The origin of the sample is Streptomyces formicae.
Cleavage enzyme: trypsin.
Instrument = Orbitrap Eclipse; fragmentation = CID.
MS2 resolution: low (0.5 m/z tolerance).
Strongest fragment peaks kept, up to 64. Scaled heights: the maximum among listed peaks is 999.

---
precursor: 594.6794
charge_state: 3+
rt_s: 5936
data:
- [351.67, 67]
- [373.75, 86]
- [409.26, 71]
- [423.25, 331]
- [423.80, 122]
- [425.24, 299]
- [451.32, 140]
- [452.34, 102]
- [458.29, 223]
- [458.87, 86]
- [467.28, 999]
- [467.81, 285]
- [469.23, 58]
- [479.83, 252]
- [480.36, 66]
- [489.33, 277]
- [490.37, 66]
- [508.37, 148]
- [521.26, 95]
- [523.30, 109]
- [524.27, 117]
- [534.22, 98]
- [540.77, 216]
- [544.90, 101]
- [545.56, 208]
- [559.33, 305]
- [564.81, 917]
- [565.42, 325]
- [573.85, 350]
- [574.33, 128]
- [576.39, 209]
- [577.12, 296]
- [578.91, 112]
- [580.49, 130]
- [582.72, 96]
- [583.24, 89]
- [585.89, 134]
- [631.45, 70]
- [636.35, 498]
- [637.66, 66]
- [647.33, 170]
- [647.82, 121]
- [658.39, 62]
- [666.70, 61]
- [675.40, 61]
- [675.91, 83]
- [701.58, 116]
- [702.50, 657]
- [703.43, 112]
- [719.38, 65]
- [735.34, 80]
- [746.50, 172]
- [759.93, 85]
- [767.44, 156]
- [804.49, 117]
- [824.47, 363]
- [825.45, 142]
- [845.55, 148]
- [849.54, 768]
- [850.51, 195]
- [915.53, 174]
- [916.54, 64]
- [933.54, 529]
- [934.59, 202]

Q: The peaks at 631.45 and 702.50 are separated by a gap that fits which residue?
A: The separation is 71.05, consistent with alanine (A) at residue mass 71.04.

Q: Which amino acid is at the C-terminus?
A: Arginine (R).

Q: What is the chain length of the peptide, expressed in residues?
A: Length: 15 residues.

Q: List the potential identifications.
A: [+304.2071]-VLGGAFPTVFGSIGR [99%]

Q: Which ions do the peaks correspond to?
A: 467.28 y9^2+, 564.81 b9-H2O^2+, 849.54 b6, 702.50 b5, 933.54 y9, 636.35 y6, 573.85 b9^2+, 489.33 y5, 540.77 y10^2+, 576.39 y11^2+, 934.59 y9 isotope, 850.51 b6 isotope, 647.33 b10^2+, 524.27 b8^2+, 804.49 b14^2+, 703.43 b5 isotope, 675.91 b11^2+, 631.45 b4, 490.37 y5 isotope, 719.38 b12^2+